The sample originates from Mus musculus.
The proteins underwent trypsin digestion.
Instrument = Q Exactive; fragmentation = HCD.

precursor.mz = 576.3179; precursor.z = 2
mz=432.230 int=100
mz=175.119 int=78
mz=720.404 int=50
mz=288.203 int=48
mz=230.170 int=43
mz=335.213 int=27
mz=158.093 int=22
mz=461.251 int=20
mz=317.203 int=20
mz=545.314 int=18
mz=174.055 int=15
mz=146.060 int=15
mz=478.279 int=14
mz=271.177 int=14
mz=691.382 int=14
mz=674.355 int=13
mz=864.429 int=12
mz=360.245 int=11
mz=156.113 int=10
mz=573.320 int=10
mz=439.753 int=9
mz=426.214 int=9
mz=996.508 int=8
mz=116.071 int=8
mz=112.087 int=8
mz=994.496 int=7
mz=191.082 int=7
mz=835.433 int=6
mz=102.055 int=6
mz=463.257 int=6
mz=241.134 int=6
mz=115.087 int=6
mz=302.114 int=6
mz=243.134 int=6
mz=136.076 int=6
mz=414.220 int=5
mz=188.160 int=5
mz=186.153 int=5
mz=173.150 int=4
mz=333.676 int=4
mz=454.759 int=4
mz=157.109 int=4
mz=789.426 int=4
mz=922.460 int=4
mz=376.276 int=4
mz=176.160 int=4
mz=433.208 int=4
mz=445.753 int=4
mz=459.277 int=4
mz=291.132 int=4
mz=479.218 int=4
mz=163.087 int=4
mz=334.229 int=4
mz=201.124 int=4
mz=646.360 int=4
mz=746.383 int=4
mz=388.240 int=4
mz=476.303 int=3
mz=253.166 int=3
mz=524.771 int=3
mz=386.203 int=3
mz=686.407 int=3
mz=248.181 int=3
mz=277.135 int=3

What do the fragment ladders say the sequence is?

The neutral mass calculated from the precursor m/z 576.3179 and charge 2+ is 1150.621 Da.

We read the y series from the C-terminus, starting from water plus a proton (19.018):
y1 175.119: +156.101 = R
y2 288.203: +113.084 = L/I
y3 478.279: +190.076 = W(+3.99)
y5 720.404: +242.125 = perhaps E + L/I (order unknown)
y6 835.433: +115.029 = D
Between the last y ion and the whole peptide (MH+): 316.20 = S with the terminal +229.16

b-ion ladder, read starting at the N-terminus, from a single proton (1.007):
b1 317.203: +316.196 = S with the terminal +229.16
b2 432.230: +115.027 = D
b3 545.314: +113.084 = L/I
b4 674.355: +129.041 = E
b5 864.429: +190.074 = W(+3.99)
Taking water and the last b ion from MH+ leaves 269.19 = perhaps L/I + R (order unknown)

(tmt)-SDLEW(kyn)LR matches; calculated mass 1150.619 Da. Note that the steps do not separate L from I.

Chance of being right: 90%
What each peak is:
102.055: Imm-E
112.087: Imm-R-NH3
157.109: y1-H2O
158.093: y1-NH3
175.119: y1
230.170: whole tag
243.134: internal LE
271.177: y2-NH3
288.203: y2
317.203: b1
414.220: b2-H2O
432.230: b2
433.208: internal LEW(kyn)
461.251: y3-NH3
478.279: y3
545.314: b3
646.360: a4
674.355: b4
720.404: y5
835.433: y6
864.429: b5